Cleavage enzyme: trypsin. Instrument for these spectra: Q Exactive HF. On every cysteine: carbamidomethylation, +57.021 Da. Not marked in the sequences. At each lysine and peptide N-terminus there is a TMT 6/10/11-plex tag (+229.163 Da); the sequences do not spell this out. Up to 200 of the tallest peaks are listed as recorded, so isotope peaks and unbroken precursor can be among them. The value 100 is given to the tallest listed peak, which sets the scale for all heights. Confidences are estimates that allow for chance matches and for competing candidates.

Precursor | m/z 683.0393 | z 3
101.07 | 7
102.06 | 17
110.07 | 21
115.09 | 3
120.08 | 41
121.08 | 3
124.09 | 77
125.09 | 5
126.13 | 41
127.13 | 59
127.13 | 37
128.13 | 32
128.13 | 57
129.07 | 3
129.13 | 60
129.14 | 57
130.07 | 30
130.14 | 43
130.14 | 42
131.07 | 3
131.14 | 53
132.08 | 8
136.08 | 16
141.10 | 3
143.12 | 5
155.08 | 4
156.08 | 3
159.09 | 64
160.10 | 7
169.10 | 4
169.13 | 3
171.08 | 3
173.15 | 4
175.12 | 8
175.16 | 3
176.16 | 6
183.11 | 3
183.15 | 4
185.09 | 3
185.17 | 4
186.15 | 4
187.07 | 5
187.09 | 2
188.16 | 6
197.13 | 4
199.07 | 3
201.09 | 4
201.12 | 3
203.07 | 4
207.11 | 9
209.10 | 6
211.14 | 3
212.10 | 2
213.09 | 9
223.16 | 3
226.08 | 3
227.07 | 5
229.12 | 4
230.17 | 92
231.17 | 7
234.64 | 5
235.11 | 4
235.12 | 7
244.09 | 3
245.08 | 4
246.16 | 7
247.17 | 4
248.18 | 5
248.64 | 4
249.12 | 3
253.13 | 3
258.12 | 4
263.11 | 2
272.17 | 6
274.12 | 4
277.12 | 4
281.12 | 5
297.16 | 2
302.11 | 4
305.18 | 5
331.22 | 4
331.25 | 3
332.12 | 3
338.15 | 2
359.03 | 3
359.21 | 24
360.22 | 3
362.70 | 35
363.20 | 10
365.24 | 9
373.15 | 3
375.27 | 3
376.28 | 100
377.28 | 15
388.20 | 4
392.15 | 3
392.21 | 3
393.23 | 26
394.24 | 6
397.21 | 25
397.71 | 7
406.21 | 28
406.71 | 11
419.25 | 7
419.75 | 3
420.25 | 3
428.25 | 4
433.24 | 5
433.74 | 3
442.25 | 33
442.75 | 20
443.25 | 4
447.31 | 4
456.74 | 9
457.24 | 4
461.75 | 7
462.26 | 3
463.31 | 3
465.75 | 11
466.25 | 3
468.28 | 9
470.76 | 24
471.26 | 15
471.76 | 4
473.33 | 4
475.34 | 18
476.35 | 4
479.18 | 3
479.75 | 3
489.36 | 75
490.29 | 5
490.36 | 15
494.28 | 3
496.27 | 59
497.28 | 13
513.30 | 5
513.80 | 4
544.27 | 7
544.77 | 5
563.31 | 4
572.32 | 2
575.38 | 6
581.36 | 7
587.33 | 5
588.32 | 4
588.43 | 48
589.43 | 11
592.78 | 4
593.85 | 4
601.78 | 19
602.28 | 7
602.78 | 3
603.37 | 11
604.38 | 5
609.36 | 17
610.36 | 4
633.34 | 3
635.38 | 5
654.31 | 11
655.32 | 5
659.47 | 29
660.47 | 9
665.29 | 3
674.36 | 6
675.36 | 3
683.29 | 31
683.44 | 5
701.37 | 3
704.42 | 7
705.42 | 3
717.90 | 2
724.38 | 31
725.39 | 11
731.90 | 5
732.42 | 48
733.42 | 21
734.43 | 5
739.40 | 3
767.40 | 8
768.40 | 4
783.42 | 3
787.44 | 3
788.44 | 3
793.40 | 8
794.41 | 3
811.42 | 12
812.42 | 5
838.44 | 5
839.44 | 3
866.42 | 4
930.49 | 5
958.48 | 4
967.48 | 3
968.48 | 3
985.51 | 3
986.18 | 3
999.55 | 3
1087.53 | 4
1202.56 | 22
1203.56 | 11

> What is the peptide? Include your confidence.
EHIDSFEDWAVIK
P(correct): 0.99

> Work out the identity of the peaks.
| m/z | ion |
|---|---|
| 102.06 | imm. E |
| 110.07 | imm. H |
| 120.08 | imm. F |
| 121.08 | imm. F M+1 |
| 126.13 | reporter ion |
| 127.13 | reporter ion |
| 127.13 | reporter ion |
| 128.13 | reporter ion |
| 128.13 | reporter ion |
| 129.13 | reporter ion |
| 129.14 | reporter ion |
| 130.14 | reporter ion |
| 130.14 | reporter ion |
| 131.14 | reporter ion |
| 159.09 | imm. W |
| 160.10 | imm. W M+1 |
| 201.12 | internal-ID-CO |
| 203.07 | internal-DS |
| 207.11 | internal-SF-CO |
| 227.07 | internal-ED-H2O |
| 229.12 | internal-ID |
| 230.17 | intact tag |
| 231.17 | intact tag M+1 |
| 235.11 | internal-SF |
| 245.08 | internal-ED |
| 248.64 | b2²⁺ |
| 249.12 | internal-FE-CO |
| 258.12 | internal-WA |
| 274.12 | internal-DW-CO |
| 277.12 | internal-FE |
| 302.11 | internal-DW |
| 305.18 | b3²⁺ |
| 331.22 | a1 |
| 359.21 | b1 |
| 360.22 | b1 M+1 |
| 362.70 | b4²⁺ |
| 363.20 | b4²⁺ M+1 |
| 373.15 | internal-DWA |
| 376.28 | y1 |
| 377.28 | y1 M+1 |
| 392.15 | internal-FED |
| 397.21 | b5-H2O²⁺ |
| 397.71 | b5-H2O²⁺ M+1 |
| 406.21 | b5²⁺ |
| 406.71 | b5²⁺ M+1 |
| 468.28 | a2 |
| 479.18 | internal-DSFE |
| 479.75 | b6²⁺ |
| 489.36 | y2 |
| 490.36 | y2 M+1 |
| 496.27 | b2 |
| 497.28 | b2 M+1 |
| 544.27 | b7²⁺ |
| 544.77 | b7²⁺ M+1 |
| 581.36 | a3 |
| 588.43 | y3 |
| 589.43 | y3 M+1 |
| 592.78 | b8-H2O²⁺ |
| 601.78 | b8²⁺ |
| 602.28 | b8²⁺ M+1 |
| 602.78 | b8²⁺ M+2 |
| 609.36 | b3 |
| 610.36 | b3 M+1 |
| 659.47 | y4 |
| 660.47 | y4 M+1 |
| 724.38 | b4 |
| 725.39 | b4 M+1 |
| 783.42 | a5 |
| 793.40 | b5-H2O |
| 794.41 | b5-H2O M+1 |
| 811.42 | b5 |
| 812.42 | b5 M+1 |
| 930.49 | a6 |
| 958.48 | b6 |
| 1087.53 | b7 |
| 1202.56 | b8 |
| 1203.56 | b8 M+1 |

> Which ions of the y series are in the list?
y1, y2, y3 and y4.